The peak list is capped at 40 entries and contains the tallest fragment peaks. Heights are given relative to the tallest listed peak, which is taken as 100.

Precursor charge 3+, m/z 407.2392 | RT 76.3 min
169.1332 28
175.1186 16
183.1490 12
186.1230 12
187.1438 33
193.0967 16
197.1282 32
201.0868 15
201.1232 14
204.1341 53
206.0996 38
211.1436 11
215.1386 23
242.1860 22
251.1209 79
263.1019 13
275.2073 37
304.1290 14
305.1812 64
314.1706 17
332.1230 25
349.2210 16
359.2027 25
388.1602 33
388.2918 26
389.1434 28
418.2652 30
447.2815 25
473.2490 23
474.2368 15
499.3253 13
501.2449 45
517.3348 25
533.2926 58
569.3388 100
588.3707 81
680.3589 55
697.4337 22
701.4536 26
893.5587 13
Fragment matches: 275.2073 (y2 +KK) | 388.2918 (y3 +I) | 517.3348 (y4 +E) | 588.3707 (y5 +A) | 701.4536 (y6 +I) | 499.3253 (y4-H2O) | 332.1230 (b3-NH3) | 388.1602 (b4-H2O) | 389.1434 (b4-NH3) | 501.2449 (b5-H2O) | 314.1706 (int IAE)
Best match: QGYGLIAEIKK
Confidence in the match: confident
Modifications: none
Elemental formula: C56H94N14O16
Calculated monoisotopic mass: 1218.6972 Da
Precursor error: -1.2 ppm
Intensity explained: 29%
Backbone bonds with an ion: 5 of 10
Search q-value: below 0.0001
Neutral mass: 1218.696 Da
Likely also present: LTLPVKPIPSR/3 at m/z 407.60, with 175.1186 (y1) | 215.1386 (b2) | 359.2027 (y3) | 569.3388 (y5) | 697.4337 (y6) | 893.5587 (y8)

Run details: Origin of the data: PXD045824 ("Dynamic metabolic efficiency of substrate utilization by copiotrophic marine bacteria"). Organisms in this study: Alteromonas macleodii and Ruegeria pomeroyi DSS-3. Sample conditions: strain: DSS-3; material: cells; medium: acetate. Peptides were generated by digestion with trypsin. Measurements were performed with Orbitrap Fusion as the instrument.